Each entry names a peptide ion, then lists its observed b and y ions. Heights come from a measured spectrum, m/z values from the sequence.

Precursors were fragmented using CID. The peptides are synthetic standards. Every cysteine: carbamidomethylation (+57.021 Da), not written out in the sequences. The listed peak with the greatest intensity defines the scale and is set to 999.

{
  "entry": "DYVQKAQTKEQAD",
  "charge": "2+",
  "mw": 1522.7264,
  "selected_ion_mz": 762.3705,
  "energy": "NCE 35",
  "mz": [705.357, 890.421, 695.852, 1018.516, 660.333, 691.326, 623.325, 279.098, 833.415, 1062.558, 378.166, 590.278, 573.791, 819.384, 1191.600, 506.225, 634.320, 934.463, 1146.575, 333.140, 509.762, 1245.643, 462.183, 596.304, 410.196, 531.783],
  "i": [999, 539, 400, 360, 310, 280, 250, 230, 200, 190, 180, 160, 120, 120, 100, 90, 90, 90, 70, 50, 50, 40, 30, 30, 10, 10],
  "ann": ["b6", "y8", "b12(2+)", "y9", "b11(2+)", "y6", "y11(2+)", "b2", "b7", "b9", "b3", "y5", "y10(2+)", "y7", "b10", "b4", "b5", "b8", "y10", "y3", "y9(2+)", "y11", "y4", "b10(2+)", "y7(2+)", "b9(2+)"]
}

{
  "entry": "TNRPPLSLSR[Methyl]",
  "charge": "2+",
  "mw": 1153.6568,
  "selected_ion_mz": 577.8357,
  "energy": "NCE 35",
  "mz": [783.472, 372.199, 966.537, 392.240, 686.420, 879.505, 343.713, 470.290, 476.283, 766.421, 189.135, 276.167, 679.389, 527.312, 216.098, 389.251, 440.256, 483.772, 589.367, 295.187, 469.252, 939.573],
  "i": [999, 360, 140, 110, 80, 80, 60, 60, 60, 60, 50, 50, 50, 40, 20, 20, 20, 20, 20, 10, 10, 10],
  "ann": ["y7", "b3", "b9", "y7(2+)", "y6", "b8", "y6(2+)", "y8(2+)", "y4", "b7", "y1", "y2", "b6", "y9(2+)", "b2", "y3", "b8(2+)", "b9(2+)", "y5", "y5(2+)", "b4", "y8"]
}

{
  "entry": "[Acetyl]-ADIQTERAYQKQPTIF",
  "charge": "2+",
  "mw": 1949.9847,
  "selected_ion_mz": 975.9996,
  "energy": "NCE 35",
  "mz": [1474.729, 1218.575, 1346.670, 861.962, 893.460, 1090.516, 737.868, 477.271, 927.453, 856.416, 605.329, 733.424, 786.394, 836.918, 700.315, 1251.684, 342.166, 571.272, 805.420, 1024.546, 1481.775, 279.170, 626.346, 673.839, 741.391, 919.476, 1095.583, 1380.727, 548.295, 690.867, 1609.833],
  "i": [999, 769, 669, 569, 500, 450, 420, 350, 180, 120, 100, 100, 80, 80, 70, 60, 40, 30, 30, 30, 30, 20, 20, 20, 20, 20, 20, 20, 10, 10, 10],
  "ann": ["b12", "b10", "b11", "y14(2+)", "b15(2+)", "b9", "b12(2+)", "y4", "b8", "b7", "y5", "y6", "b13(2+)", "b14(2+)", "b6", "y10", "b3", "b5", "y13(2+)", "y8", "y12", "y2", "y10(2+)", "b11(2+)", "y12(2+)", "y15(2+)", "y9", "y11", "y9(2+)", "y11(2+)", "y13"]
}

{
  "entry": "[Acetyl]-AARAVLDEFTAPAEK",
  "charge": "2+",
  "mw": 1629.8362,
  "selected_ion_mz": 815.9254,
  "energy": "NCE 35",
  "mz": [1187.605, 444.245, 739.410, 892.441, 868.452, 1116.568, 1015.521, 1484.738, 624.383, 515.282, 763.398, 1355.695, 511.299, 616.330, 1007.468, 1120.552, 276.155, 341.193, 347.193, 558.788, 1290.658, 412.230, 759.402, 1219.620, 642.833],
  "i": [999, 659, 649, 310, 260, 190, 150, 150, 140, 100, 100, 100, 90, 70, 70, 60, 40, 40, 40, 40, 40, 20, 20, 20, 10],
  "ann": ["b11", "y4", "b7", "y8", "b8", "b10", "b9", "b14", "b6", "y5", "y7", "b13", "b5", "y6", "y9", "y10", "y2", "b3", "y3", "b10(2+)", "y12", "b4", "y14(2+)", "y11", "b12(2+)"]
}

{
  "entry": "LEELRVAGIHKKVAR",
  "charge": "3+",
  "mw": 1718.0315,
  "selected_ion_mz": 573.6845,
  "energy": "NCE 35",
  "mz": [473.319, 601.414, 981.573, 623.867, 738.473, 369.740, 803.481, 559.819, 674.438, 345.224, 687.914, 868.489, 772.967, 1118.632, 539.846, 175.119, 485.261, 740.430, 454.793, 490.312, 811.467, 243.134, 301.211, 426.282, 641.362, 491.290, 617.896, 737.449, 246.156, 372.177, 406.237, 434.748, 908.579, 321.184, 851.557],
  "i": [999, 889, 689, 589, 519, 450, 340, 270, 210, 180, 170, 170, 160, 130, 110, 100, 90, 90, 80, 80, 80, 60, 60, 60, 60, 50, 50, 40, 30, 30, 20, 20, 20, 10, 10],
  "ann": ["y4", "y5", "b9", "b11(2+)", "y6", "y6(2+)", "y14(2+)", "b10(2+)", "y12(2+)", "y3", "b12(2+)", "b8", "b14(2+)", "b10", "y10(2+)", "y1", "b4", "b6", "y8(2+)", "y9(2+)", "b7", "b2", "y5(2+)", "y7(2+)", "b5", "b9(2+)", "y11(2+)", "b13(2+)", "y2", "b3", "b7(2+)", "b8(2+)", "y8", "b5(2+)", "y7"]
}

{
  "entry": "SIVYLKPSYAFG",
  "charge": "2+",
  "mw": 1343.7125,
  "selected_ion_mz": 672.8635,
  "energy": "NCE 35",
  "mz": [1122.619, 576.339, 641.293, 635.348, 769.388, 1045.535, 572.805, 561.813, 882.472, 1144.604, 223.108, 704.434, 300.192, 463.255, 1051.582, 444.763, 523.271, 629.348, 526.295, 888.519, 457.208, 294.145, 544.240, 201.123, 385.198, 352.721, 801.487],
  "i": [999, 629, 609, 559, 559, 380, 360, 320, 310, 240, 180, 170, 160, 160, 130, 100, 90, 90, 70, 70, 50, 40, 40, 30, 20, 10, 10],
  "ann": ["b10", "b5", "y6", "b11(2+)", "y7", "y9", "y10(2+)", "b10(2+)", "y8", "y10", "y2", "b6", "b3", "b4", "b9", "b8(2+)", "y9(2+)", "y11(2+)", "b9(2+)", "b8", "y4", "y3", "y5", "b2", "y7(2+)", "b6(2+)", "b7"]
}

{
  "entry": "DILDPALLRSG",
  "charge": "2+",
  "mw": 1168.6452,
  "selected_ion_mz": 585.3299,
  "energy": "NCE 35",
  "mz": [713.430, 457.229, 828.457, 229.118, 471.274, 504.298, 941.541, 432.257, 319.172, 357.219, 851.487, 738.403, 342.202, 1007.588, 545.341, 547.814, 414.732, 554.282, 616.378, 625.319, 527.816],
  "i": [999, 430, 420, 330, 260, 260, 240, 220, 210, 200, 190, 170, 130, 90, 80, 60, 30, 30, 30, 30, 20],
  "ann": ["y7", "b4", "y8", "b2", "y9(2+)", "b9(2+)", "y9", "y4", "y3", "y7(2+)", "b8", "b7", "b3", "b9", "y5", "b10(2+)", "y8(2+)", "b5", "y6", "b6", "y10(2+)"]
}

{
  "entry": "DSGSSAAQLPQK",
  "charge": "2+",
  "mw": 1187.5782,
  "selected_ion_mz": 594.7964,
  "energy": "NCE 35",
  "mz": [372.224, 485.308, 684.404, 817.369, 842.473, 613.367, 755.441, 704.285, 576.226, 505.189, 1042.480, 537.283, 347.120, 434.152, 929.505, 493.767, 914.421, 986.527, 275.171, 465.256, 260.088, 421.740],
  "i": [999, 649, 619, 569, 310, 280, 280, 270, 240, 150, 110, 100, 80, 70, 70, 60, 50, 50, 40, 30, 20, 20],
  "ann": ["y3", "y4", "y6", "b9", "y8", "y5", "y7", "b8", "b7", "b6", "b11", "y11(2+)", "b4", "b5", "y9", "y10(2+)", "b10", "y10", "y2", "y9(2+)", "b3", "y8(2+)"]
}

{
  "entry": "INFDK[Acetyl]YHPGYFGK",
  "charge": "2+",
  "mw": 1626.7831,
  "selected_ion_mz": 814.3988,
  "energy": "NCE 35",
  "mz": [805.399, 668.340, 960.457, 700.835, 757.857, 1138.568, 968.462, 569.788, 490.230, 529.259, 1253.595, 1277.595, 1400.663, 627.301, 1424.663, 1481.685, 571.287, 741.346, 823.398, 375.203, 351.203, 514.266, 660.335, 639.301, 1114.532, 484.735, 712.835, 1057.510, 334.674, 403.203, 412.203, 480.732, 1514.706],
  "i": [999, 989, 539, 500, 320, 240, 210, 150, 130, 130, 130, 110, 100, 90, 80, 70, 60, 60, 60, 50, 40, 40, 40, 30, 30, 20, 20, 20, 10, 10, 10, 10, 10],
  "ann": ["y7", "y6", "b7", "y11(2+)", "y12(2+)", "y9", "y8", "y9(2+)", "b4", "b8(2+)", "y10", "b10", "y11", "y10(2+)", "b11", "b12", "y5", "b12(2+)", "b6", "b3", "y3", "y4", "b5", "b10(2+)", "b9", "y8(2+)", "b11(2+)", "b8", "y6(2+)", "y7(2+)", "b6(2+)", "b7(2+)", "y12"]
}

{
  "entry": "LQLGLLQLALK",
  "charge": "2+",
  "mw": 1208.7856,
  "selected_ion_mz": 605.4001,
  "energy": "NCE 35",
  "mz": [968.650, 855.566, 685.461, 242.150, 572.377, 355.234, 950.603, 525.340, 548.858, 1063.687, 444.318, 638.424, 260.197, 798.545, 766.482, 879.566, 484.829, 331.234, 412.255],
  "i": [999, 559, 330, 300, 190, 170, 170, 140, 140, 130, 110, 100, 90, 90, 80, 80, 70, 60, 30],
  "ann": ["y9", "y8", "y6", "b2", "y5", "b3", "b9", "b5", "y10(2+)", "b10", "y4", "b6", "y2", "y7", "b7", "b8", "y9(2+)", "y3", "b4"]
}

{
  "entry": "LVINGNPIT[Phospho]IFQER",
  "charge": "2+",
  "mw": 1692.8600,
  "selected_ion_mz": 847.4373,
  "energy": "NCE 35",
  "mz": [579.289, 1083.523, 692.373, 741.361, 432.220, 790.895, 873.387, 1254.588, 611.351, 684.819, 821.488, 986.471, 1115.586, 1368.631, 1197.566, 304.162, 542.265, 627.798, 1262.654, 1519.756, 440.287, 497.308, 599.287, 708.404, 1390.713, 1481.715, 326.244, 493.739, 1002.502],
  "i": [999, 609, 300, 290, 200, 170, 160, 160, 150, 120, 120, 110, 110, 110, 80, 60, 60, 40, 40, 40, 30, 30, 30, 30, 30, 30, 20, 20, 10],
  "ann": ["y4", "y8", "y5", "y12(2+)", "y3", "y13(2+)", "y6", "y10", "b6", "y11(2+)", "b8", "y7", "b10", "y11", "y9", "y2", "y8(2+)", "y10(2+)", "b11", "b13", "b4", "b5", "y9(2+)", "b7", "b12", "y12", "b3", "y7(2+)", "b9"]
}

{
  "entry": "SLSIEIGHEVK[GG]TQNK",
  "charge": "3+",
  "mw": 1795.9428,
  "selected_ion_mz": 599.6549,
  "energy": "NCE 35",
  "mz": [798.921, 698.863, 634.341, 755.405, 577.799, 201.123, 490.262, 533.282, 549.289, 654.351, 732.400, 261.156, 288.155, 530.282, 768.904, 825.926],
  "i": [999, 150, 90, 90, 60, 40, 40, 40, 20, 20, 20, 10, 10, 10, 10, 10],
  "ann": ["y13(2+)", "y11(2+)", "y10(2+)", "y12(2+)", "y9(2+)", "b2", "y4", "b10(2+)", "y8(2+)", "b11(2+)", "y5", "y2", "b3", "b5", "b13(2+)", "b14(2+)"]
}

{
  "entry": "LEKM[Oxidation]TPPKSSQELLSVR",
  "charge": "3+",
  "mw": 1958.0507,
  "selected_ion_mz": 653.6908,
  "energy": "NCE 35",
  "mz": [573.828, 670.880, 794.922, 721.404, 858.969, 622.354, 587.388, 716.365, 1018.553, 474.303, 619.312, 931.521, 361.219, 844.489, 518.264, 743.385, 799.927, 471.260, 514.776, 686.842, 923.491, 243.134, 371.229, 558.292, 1028.544, 1243.635, 813.417, 843.443, 941.512, 274.187, 509.780, 892.977, 1146.648],
  "i": [999, 769, 500, 410, 290, 200, 170, 170, 160, 150, 130, 130, 100, 70, 60, 60, 60, 50, 50, 50, 50, 40, 40, 30, 30, 30, 20, 20, 20, 10, 10, 10, 10],
  "ann": ["y10(2+)", "y12(2+)", "y14(2+)", "y13(2+)", "y15(2+)", "y11(2+)", "y5", "b6", "y9", "y4", "b5", "y8", "y3", "y7", "b4", "b13(2+)", "b14(2+)", "b8(2+)", "b9(2+)", "b12(2+)", "y16(2+)", "b2", "b3", "b10(2+)", "b9", "b11", "b7", "b15(2+)", "b8", "y2", "y9(2+)", "b16(2+)", "y10"]
}

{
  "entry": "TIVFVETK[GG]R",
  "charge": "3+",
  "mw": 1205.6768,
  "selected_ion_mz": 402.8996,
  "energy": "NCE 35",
  "mz": [496.780, 215.139, 447.246, 746.416, 518.305, 647.347, 259.656, 373.711, 314.207, 417.257, 461.276, 553.322, 560.344],
  "i": [999, 150, 90, 50, 40, 40, 30, 30, 20, 10, 10, 10, 10],
  "ann": ["y7(2+)", "b2", "y6(2+)", "y5", "y3", "y4", "y3(2+)", "y5(2+)", "b3", "y2", "b4", "y8(2+)", "b5"]
}